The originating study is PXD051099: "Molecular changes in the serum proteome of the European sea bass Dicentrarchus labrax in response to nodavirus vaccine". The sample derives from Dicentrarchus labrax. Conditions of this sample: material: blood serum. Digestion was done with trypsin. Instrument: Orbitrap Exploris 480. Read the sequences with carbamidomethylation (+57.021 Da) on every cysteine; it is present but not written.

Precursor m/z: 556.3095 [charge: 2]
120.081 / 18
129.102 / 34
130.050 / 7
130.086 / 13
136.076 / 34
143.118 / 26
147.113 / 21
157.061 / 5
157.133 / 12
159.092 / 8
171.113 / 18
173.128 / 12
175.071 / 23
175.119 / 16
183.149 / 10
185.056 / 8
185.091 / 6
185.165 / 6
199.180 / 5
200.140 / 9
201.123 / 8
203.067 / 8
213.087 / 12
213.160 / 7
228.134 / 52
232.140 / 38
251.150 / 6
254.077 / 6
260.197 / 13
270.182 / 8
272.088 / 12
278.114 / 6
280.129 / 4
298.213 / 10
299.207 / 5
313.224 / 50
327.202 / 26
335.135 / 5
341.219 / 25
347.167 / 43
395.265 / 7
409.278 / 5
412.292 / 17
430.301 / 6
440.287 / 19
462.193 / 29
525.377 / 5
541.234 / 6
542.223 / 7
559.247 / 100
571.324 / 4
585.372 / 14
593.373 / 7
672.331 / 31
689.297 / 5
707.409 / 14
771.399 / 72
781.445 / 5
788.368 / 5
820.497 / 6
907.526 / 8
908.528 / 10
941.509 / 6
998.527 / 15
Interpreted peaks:
* 175.119 = y1
* 232.140 = y2
* 347.167 = y3
* 462.193 = y4
* 559.247 = y5
* 280.129 = y5^2
* 672.331 = y6
* 771.399 = y7
* 941.509 = y9
* 998.527 = y10
* 171.113 = b2
* 228.134 = b3
* 341.219 = b4
* 440.287 = b5
* 541.234 = y5-H2O
* 542.223 = y5-NH3
* 143.118 = a2
* 200.140 = a3
* 313.224 = a4
* 412.292 = a5
* 185.091 = int(PN(deam)-CO)
* 185.165 = int(IV-CO)
* 213.087 = int(PN(deam))
* 213.160 = int(IV)
* 270.182 = int(GIV)
* 327.202 = int(GGIV)
Peptide: LGGIVLPN(deam)DGR (very strong, 99%)
Modifications: deamidation on N8; Chemical formula: C48H82N14O16; Calculated monoisotopic mass: 1110.6033 Da; Protein: Integrin beta (LOC127368572, A0A8P4KA38); Position in protein: 294-304; Protein's organism: Dicentrarchus labrax; Observed mass: 1110.604 Da; Order not fixed by the main ion series: none